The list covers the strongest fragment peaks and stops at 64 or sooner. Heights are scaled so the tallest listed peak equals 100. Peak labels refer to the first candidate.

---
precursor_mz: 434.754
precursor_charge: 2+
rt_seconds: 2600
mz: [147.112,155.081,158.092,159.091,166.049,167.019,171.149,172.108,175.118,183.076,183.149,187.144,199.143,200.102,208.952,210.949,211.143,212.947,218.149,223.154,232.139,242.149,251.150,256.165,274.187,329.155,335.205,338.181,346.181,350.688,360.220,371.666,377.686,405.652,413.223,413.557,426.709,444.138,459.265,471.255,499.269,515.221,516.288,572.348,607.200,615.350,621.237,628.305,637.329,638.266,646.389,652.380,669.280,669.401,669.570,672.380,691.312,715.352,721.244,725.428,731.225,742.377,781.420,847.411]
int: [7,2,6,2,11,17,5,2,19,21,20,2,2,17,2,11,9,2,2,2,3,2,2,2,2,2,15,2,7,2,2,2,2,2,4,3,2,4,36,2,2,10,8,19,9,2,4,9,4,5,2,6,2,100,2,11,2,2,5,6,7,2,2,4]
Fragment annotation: 175.118 [y1 +R], 232.139 [y2 +G], 346.181 [y3 +N], 459.265 [y4 +L], 572.348 [y5 +I], 669.401 [y6 +P], 335.205 [y6(2+)], 200.102 [b2 +AQ], 158.092 [y1-NH3], 329.155 [y3-NH3], 652.380 [y6-NH3], 183.076 [b2-NH3], 172.108 [a2], 183.149 [internal-PI-CO], 211.143 [internal-PI]
Assignment: AQPILNGR
Conf.: almost certain, 99%
Modified residues: none
Share of listed intensity explained: 58%
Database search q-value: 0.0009
Protein match: Elongation factor for RNA polymerase II (Ell, D4A753)
Protein's organism: Rattus norvegicus

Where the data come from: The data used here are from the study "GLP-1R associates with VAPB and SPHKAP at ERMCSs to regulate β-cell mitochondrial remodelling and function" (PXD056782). Taxon: Rattus norvegicus. Sample details: material: beta cell line (insulinoma cells); extract: anti-FLAG co-immunoprecipitate, on-bead tryptic digest. Digestion: trypsin. Acquisition: HCD on Q Exactive.